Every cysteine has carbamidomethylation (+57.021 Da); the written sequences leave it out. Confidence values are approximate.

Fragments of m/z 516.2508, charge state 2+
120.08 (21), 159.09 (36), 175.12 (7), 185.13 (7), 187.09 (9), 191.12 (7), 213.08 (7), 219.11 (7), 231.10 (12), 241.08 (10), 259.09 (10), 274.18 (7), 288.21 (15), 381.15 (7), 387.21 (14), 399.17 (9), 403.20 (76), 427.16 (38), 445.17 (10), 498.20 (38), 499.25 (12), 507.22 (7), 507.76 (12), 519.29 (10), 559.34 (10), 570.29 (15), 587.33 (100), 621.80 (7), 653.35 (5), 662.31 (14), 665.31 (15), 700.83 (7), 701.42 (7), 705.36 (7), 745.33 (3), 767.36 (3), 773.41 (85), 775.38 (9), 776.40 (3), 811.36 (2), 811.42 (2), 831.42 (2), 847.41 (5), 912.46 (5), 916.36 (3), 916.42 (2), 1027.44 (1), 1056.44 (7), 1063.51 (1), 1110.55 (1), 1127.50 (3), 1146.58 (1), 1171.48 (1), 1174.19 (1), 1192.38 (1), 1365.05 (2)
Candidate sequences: {"EEWALNNR": "highly likely"}
Calculated monoisotopic mass: 1030.4832 Da | Precursor mass error: +3.7 ppm | Bonds covered: 4 of 7 | Measured neutral mass: 1030.487 Da
Fragment ions: 587.33 (y5) | 773.41 (y6) | 403.20 (y3) | 427.16 (b3-H2O) | 498.20 (b4-H2O) | 159.09 (imm. W) | 387.21 (y6^2+) | 231.10 (a2) | 259.09 (b2) | 445.17 (b3) | 175.12 (y1) | 185.13 (internal AL)

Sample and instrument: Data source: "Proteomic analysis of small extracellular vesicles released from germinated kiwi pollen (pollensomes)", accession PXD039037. Sample: Actinidia chinensis. The sample: material: extracellular vesicles from pollen; treatment: germinated pollen; medium: germination medium (10% sucrose, boric acid, calcium nitrate). Digestion was done with trypsin. The instrument in this experiment was TripleTOF 6600.